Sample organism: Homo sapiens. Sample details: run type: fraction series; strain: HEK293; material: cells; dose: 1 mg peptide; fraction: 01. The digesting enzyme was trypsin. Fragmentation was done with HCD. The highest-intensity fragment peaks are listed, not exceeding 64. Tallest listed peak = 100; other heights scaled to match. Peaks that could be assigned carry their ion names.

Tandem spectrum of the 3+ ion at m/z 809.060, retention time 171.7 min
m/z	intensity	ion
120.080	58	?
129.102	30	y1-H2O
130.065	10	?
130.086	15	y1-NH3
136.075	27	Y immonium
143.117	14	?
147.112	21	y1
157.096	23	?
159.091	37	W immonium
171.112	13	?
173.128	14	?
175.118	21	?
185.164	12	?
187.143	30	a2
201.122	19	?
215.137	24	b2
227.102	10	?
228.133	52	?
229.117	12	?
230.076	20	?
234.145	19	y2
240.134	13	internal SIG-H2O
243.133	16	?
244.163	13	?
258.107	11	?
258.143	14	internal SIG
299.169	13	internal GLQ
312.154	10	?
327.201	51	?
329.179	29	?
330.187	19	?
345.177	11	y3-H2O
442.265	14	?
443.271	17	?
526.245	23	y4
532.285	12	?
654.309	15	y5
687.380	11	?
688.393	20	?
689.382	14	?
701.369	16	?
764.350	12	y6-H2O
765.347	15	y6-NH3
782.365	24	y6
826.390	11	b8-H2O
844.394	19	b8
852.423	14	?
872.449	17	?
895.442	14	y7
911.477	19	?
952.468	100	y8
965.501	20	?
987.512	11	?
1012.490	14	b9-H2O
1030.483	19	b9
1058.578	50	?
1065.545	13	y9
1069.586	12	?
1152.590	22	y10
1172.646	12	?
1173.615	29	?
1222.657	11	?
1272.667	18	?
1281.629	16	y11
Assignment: TLEQSVGEWLESIGLQQYESK selected as M+1
Match confidence: 90%
Chemical formula: C107H166N26O38; Backbone bonds with an ion: 13 of 20; Source protein: Ankyrin repeat and SAM domain-containing protein 1A (ANKS1A, Q92625); Position in protein: 696-716; Observed mass: 2424.158 Da (M+1 peak)